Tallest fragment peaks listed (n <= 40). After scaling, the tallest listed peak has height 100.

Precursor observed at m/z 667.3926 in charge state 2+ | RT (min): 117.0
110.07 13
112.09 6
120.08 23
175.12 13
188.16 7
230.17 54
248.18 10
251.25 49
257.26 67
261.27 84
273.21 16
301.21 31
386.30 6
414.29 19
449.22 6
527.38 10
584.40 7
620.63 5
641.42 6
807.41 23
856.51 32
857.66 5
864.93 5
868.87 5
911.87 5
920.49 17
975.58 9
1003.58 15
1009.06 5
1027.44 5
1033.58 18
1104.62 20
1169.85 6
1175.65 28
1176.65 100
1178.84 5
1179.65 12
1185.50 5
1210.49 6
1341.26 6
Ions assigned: y1 +R at 175.12, y9 at 807.41, y10 +I at 920.49, y11 +L at 1033.58, b1 +(+229.16)-A at 301.21, b2 +L at 414.29, b3 +I at 527.38, b4 +G at 584.40, b5 +G at 641.42, b8 +GTG at 856.51, b9 +F at 1003.58, a1 at 273.21, a2 at 386.30, a9 at 975.58, imm. R-NH3 at 112.09, imm. F at 120.08, tag ion at 230.17
Potential peptides:
1) (+229.16)-ALIGGGTGFVGR (high)
Modifications: a TMT 6/10/11-plex tag on the N-terminus; Calculated mass: 1332.7717 Da; Precursor mass error: -0.8 ppm; Matched intensity: 40%; Backbone bonds with an ion: 8 of 11; From protein: Epimerase family protein SDR39U1 (MGAL_10B027931, A0A8B6BJ87); Organism: Mytilus galloprovincialis

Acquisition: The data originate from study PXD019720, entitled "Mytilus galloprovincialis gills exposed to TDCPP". The biological material was derived from Mytilus galloprovincialis. Conditions of this sample: run type: fraction series; material: gills; mixed conditions: control, solvent control (acetone) and TDCPP 10 µg/L at 7 and 28 days; extract: high pH reversed-phase peptide fraction; fraction: fraction 8. Cleaved with trypsin. Data were collected on LTQ Orbitrap Elite.